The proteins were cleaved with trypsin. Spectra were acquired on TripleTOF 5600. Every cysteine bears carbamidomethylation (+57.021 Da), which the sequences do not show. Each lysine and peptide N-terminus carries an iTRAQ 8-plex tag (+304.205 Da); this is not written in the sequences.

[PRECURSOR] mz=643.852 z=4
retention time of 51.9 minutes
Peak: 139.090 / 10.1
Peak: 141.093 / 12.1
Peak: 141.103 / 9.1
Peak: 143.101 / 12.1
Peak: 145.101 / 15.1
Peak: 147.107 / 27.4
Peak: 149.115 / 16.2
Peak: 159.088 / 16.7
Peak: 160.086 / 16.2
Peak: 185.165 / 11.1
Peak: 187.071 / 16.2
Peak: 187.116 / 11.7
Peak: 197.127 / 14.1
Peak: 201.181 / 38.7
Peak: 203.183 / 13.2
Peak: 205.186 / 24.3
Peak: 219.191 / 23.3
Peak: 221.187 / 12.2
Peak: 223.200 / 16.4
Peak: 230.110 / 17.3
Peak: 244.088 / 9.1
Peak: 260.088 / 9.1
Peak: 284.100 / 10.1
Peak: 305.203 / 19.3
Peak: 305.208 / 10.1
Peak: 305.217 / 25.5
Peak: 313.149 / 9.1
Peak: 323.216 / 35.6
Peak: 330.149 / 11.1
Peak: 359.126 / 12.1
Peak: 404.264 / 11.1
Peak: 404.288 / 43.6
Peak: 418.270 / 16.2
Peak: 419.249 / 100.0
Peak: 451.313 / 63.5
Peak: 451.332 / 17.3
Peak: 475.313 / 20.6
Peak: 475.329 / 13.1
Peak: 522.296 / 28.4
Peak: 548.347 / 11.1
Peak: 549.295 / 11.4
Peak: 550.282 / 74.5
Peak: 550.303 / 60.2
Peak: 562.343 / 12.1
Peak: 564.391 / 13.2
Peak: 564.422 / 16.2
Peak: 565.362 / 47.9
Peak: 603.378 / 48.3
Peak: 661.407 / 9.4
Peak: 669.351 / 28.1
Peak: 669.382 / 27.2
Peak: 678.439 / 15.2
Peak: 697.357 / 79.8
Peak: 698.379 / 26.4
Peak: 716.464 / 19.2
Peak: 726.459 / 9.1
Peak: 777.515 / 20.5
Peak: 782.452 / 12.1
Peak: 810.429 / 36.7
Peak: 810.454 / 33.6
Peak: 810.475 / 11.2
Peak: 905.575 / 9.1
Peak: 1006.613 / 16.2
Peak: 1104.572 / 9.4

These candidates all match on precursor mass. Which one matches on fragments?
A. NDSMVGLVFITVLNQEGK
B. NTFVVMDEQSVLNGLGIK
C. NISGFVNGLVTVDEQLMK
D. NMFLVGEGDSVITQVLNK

D
Looking at matched b and y ions, we get 2 for A, 3 for B, 2 for C and 10 for D.

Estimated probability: 90%
Matched peaks: 419.249 is b(1)+, 697.357 is b(3)+, 451.313 is y(1)+, 550.303 is b(2)+, 565.362 is y(2)+, 810.454 is b(4)+, 522.296 is a(2)+, 669.382 is a(3)+, 777.515 is y(4)+, 1006.613 is y(6)+, 678.439 is y(3)+, 782.452 is a(4)+, 661.407 is y(3)-NH3+, 905.575 is y(5)+, 260.088 is internal GDS